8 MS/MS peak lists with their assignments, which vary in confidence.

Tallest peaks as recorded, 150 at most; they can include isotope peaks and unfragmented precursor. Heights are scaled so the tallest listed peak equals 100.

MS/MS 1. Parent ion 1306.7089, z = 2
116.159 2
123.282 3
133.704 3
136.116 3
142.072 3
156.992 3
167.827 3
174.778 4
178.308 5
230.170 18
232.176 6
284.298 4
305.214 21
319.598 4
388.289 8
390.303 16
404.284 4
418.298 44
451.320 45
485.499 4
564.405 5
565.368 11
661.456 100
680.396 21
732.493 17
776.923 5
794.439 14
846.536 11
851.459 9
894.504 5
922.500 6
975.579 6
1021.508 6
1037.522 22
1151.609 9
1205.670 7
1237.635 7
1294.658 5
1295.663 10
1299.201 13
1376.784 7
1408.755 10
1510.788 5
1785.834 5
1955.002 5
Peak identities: no ion series assigned
Rank 1: unassigned

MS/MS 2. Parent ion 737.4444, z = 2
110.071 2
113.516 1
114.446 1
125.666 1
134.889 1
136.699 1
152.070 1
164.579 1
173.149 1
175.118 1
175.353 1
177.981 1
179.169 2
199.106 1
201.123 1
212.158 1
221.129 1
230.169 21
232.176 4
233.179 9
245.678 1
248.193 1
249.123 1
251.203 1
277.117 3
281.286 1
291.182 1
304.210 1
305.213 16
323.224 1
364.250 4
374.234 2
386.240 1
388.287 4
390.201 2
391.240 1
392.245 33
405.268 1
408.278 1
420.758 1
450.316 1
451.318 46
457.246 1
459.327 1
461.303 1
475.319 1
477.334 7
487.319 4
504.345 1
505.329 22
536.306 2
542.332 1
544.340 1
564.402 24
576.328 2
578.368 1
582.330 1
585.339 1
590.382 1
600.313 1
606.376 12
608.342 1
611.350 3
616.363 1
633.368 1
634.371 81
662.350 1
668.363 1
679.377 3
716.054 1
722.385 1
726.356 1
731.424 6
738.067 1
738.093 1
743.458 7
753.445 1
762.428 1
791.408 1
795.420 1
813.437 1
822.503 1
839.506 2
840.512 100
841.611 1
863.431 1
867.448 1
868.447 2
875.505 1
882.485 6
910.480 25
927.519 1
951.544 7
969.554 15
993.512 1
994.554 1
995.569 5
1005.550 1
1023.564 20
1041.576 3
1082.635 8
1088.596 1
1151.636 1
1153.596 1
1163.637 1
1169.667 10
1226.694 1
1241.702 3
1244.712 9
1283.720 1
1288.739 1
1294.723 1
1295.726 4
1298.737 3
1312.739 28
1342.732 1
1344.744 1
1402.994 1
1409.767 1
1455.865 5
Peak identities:
m/z 840.51: y4+
m/z 634.37: b3+
m/z 451.32: y1+
m/z 392.25: b1+
m/z 910.48: b5+
m/z 564.40: y2+
m/z 505.33: b2+
m/z 1023.56: b6+
m/z 305.21: whole tag
m/z 969.55: y5+
m/z 606.38: a3+
m/z 1082.64: y6+
m/z 477.33: a2+
m/z 951.54: y5-H2O+
m/z 882.49: a5+
m/z 995.57: a6+
m/z 487.32: b2-H2O+
m/z 364.25: a1+
m/z 277.12: int EF
m/z 390.20: int EFI
m/z 249.12: int EF-CO
m/z 616.36: b3-H2O+
m/z 1005.55: b6-H2O+
m/z 822.50: y4-H2O+
m/z 420.76: y4++
Rank 1: [TMTpro]-SLEEFIK[TMTpro]
P(correct): 70%
Other candidates: none of these (confidence 30%)

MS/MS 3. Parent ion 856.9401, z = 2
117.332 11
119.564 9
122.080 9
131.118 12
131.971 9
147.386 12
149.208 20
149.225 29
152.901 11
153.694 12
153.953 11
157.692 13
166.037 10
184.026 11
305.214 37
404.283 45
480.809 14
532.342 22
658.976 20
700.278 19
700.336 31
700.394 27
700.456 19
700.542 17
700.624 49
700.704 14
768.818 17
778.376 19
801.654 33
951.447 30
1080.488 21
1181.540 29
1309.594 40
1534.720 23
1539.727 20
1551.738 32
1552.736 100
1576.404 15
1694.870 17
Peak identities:
m/z 404.28: b1+
m/z 1309.59: y13+
m/z 305.21: whole tag
m/z 951.45: y10+
m/z 1181.54: y12+
m/z 532.34: b2+
m/z 1080.49: y11+
Rank 1: [TMTpro]-VQTESSTGSVGSNR
P(correct): 90%
Other candidates: -

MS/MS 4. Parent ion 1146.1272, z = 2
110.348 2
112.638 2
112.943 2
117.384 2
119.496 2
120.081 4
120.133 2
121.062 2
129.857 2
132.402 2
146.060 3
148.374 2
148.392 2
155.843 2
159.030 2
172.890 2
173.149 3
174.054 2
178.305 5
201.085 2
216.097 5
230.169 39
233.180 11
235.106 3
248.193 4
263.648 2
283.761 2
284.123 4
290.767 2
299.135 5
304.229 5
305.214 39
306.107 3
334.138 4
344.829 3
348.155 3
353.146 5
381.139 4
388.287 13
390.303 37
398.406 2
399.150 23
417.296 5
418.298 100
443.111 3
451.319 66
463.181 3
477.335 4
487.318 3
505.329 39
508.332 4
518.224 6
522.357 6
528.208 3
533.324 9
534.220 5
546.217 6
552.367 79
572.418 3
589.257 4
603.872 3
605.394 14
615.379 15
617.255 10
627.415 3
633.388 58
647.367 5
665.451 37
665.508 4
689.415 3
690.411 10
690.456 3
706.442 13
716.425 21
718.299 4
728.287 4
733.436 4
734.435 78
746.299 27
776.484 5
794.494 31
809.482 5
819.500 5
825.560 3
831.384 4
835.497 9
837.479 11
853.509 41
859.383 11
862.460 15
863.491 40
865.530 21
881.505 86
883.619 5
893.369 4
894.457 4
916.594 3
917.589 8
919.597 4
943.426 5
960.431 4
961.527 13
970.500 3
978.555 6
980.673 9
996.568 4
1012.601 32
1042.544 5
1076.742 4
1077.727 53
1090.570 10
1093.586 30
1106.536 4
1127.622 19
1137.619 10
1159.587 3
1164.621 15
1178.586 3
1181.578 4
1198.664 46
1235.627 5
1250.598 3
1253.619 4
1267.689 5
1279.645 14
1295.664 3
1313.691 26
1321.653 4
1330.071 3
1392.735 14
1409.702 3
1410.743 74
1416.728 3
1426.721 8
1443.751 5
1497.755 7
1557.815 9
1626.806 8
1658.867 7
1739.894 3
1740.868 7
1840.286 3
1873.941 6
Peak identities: no ion series assigned
Rank 1: none found

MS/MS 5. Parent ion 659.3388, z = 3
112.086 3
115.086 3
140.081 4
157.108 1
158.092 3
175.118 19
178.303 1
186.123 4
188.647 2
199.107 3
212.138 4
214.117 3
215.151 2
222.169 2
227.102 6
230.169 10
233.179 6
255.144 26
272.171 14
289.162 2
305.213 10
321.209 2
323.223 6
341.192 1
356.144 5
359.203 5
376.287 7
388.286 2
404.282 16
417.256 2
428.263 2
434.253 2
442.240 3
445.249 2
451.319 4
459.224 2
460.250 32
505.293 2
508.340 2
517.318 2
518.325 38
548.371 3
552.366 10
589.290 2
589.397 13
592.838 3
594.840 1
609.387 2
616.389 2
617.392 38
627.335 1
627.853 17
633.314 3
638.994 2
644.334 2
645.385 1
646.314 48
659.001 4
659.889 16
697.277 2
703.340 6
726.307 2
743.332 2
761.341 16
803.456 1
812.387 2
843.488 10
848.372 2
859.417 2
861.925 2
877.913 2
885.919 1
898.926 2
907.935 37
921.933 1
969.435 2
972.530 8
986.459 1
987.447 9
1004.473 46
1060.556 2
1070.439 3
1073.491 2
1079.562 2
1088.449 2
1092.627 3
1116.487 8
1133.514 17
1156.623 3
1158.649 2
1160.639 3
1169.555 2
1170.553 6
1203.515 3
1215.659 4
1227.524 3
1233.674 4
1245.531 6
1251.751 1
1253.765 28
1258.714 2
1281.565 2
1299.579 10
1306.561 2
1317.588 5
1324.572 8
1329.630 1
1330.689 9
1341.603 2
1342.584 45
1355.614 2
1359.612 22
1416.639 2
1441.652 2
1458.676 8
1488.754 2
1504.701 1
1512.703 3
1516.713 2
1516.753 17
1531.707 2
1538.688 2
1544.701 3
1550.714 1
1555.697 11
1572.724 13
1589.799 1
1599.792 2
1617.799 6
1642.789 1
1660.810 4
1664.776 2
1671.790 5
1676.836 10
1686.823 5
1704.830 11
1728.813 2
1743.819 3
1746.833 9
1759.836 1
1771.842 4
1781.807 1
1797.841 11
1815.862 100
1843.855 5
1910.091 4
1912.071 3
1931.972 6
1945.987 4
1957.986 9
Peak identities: no ion series assigned
Rank 1: no reliable match

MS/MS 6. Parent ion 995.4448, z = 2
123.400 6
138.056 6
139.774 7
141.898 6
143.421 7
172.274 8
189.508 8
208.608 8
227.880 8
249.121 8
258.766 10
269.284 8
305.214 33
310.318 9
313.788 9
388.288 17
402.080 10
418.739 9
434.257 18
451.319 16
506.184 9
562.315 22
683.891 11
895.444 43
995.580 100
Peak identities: no ion series assigned
Rank 1: no peptide assigned

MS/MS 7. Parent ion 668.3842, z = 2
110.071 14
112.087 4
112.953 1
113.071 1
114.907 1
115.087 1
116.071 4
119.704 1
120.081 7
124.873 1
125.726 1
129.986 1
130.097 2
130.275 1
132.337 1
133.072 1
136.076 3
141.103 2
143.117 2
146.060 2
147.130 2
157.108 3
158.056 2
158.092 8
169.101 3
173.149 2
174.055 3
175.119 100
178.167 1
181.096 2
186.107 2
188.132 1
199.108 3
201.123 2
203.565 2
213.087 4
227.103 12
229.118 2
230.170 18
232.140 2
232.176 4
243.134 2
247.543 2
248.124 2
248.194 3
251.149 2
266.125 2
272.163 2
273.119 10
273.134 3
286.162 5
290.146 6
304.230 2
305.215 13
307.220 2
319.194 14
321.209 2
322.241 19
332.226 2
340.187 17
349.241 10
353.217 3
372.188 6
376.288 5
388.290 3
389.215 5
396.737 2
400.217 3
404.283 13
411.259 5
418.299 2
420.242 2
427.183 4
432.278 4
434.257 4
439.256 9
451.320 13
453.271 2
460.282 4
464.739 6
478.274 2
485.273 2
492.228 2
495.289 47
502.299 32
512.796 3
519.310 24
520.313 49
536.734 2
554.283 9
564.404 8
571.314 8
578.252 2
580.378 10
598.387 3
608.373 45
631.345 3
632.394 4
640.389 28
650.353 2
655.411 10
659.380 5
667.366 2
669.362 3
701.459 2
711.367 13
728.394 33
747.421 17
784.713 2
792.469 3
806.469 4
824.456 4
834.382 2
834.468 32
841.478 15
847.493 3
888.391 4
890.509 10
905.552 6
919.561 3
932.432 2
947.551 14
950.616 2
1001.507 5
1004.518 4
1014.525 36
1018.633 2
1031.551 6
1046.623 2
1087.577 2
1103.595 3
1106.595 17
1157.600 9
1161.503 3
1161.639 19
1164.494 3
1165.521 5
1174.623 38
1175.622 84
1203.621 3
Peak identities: no ion series assigned
Rank 1: unknown

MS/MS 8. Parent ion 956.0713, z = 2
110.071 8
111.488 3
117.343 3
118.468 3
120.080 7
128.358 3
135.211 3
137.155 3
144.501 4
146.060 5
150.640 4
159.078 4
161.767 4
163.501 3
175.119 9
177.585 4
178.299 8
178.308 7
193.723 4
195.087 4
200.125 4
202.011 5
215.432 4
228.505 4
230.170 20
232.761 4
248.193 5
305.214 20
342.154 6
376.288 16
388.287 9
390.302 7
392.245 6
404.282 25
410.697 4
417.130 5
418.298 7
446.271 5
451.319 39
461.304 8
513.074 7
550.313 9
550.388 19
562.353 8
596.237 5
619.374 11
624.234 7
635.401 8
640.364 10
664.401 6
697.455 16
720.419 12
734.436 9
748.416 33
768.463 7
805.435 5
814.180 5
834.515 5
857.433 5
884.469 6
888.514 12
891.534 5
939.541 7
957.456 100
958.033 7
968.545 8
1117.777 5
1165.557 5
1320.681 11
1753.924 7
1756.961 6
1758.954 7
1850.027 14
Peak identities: no ion series assigned
Rank 1: unassigned

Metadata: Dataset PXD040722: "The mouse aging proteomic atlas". Taxon: Mus musculus. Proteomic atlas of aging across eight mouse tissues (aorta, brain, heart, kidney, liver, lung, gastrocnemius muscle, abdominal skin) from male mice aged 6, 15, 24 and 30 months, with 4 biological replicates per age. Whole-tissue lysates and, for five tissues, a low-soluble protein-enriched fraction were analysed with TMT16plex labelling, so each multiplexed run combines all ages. Digestion protease: trypsin. The instrument in this experiment was Orbitrap Fusion Lumos.